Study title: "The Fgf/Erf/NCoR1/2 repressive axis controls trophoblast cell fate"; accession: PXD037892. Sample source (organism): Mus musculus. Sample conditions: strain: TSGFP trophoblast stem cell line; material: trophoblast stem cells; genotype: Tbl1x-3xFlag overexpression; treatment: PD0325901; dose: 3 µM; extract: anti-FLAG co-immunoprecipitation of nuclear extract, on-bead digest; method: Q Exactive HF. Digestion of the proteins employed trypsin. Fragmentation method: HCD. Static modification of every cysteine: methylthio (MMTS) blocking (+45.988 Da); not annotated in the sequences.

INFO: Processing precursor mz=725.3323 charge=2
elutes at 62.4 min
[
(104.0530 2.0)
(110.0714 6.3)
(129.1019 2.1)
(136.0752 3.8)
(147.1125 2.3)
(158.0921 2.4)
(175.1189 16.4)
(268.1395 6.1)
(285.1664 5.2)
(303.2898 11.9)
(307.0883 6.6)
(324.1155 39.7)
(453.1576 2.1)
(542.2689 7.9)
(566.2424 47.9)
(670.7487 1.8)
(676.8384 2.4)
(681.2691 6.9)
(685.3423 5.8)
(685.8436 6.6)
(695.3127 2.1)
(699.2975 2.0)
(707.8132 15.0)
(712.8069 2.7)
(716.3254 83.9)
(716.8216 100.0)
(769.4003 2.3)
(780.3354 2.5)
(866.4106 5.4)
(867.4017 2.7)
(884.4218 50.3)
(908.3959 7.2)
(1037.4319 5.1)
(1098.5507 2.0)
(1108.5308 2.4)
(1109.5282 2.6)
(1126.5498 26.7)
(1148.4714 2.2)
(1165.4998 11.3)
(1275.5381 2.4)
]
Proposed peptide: QRQEQVDLECR
Estimated probability: 99%
PTMs: only the fixed ones
Calculated mass: 1448.6500 Da
Precursor error: +0.0 ppm
Intensity explained: 87%
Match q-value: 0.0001
Protein match: Nuclear receptor corepressor 1 (Ncor1, Q60974)
Organism: Mus musculus
Precursor neutral mass: 1448.650 Da
Assigned peaks: 158.0921 y1-17 | 175.1189 y1 | 268.1395 b2-17 | 285.1664 b2 | 307.0883 y2-17 | 324.1155 y2 | 453.1576 y3 | 542.2689 b4 | 566.2424 y4 | 681.2691 y5 | 716.3254 prec-18(2+) | 716.8216 prec-17(2+) | 769.4003 b6 | 780.3354 y6 | 866.4106 b7-18 | 867.4017 b7-17 | 884.4218 b7 | 908.3959 y7 | 1037.4319 y8 | 1098.5507 a9 | 1108.5308 b9-18 | 1109.5282 b9-17 | 1126.5498 b9 | 1148.4714 y9-17 | 1165.4998 y9 | 1275.5381 b10